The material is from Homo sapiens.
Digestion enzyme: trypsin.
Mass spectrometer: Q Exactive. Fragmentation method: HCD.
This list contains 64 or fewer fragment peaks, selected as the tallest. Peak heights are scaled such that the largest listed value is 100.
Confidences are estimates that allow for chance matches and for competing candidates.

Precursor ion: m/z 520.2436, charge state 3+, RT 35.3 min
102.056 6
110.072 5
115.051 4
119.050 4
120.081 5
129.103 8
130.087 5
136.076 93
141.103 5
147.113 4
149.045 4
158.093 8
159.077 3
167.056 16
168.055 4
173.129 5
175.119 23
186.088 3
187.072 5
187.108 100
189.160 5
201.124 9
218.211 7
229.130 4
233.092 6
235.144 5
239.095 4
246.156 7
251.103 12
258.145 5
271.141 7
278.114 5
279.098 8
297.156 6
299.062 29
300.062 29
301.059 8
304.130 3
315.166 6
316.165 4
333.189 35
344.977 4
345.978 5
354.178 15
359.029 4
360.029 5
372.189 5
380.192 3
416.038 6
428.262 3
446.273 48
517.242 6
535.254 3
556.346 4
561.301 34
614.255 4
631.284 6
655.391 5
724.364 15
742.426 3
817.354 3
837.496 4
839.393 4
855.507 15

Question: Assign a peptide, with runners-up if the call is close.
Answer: EK(gg)YNADYDLSAR, 0.99

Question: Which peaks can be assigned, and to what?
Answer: 175.119 y1 | 246.156 y2 | 333.189 y3 | 446.273 y4 | 561.301 y5 | 724.364 y6 | 839.393 y7 | 372.189 b2 | 535.254 b3 | 158.093 y1-NH3 | 229.130 y2-NH3 | 316.165 y3-NH3 | 428.262 y4-H2O | 354.178 b2-H2O | 517.242 b3-H2O | 631.284 b4-H2O | 817.354 b6-H2O | 102.056 a1 | 159.077 int(SA) | 173.129 int(LS-CO) | 186.088 int(NA) | 187.072 int(AD) | 201.124 int(LS) | 251.103 int(DY-CO) | 278.114 int(YN) | 279.098 int(DY) | 136.076 Imm-Y

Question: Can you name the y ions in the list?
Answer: y1, y2, y3, y4, y5, y6 and y7.

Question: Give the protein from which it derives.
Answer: Metaxin-1 (MTX1, Q13505), residues 226 to 237.

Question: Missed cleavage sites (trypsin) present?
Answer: No, none.

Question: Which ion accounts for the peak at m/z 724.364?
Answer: You are looking at y6 at m/z 724.364, which corresponds to the last 6 residues (YDLSAR), charge 1+.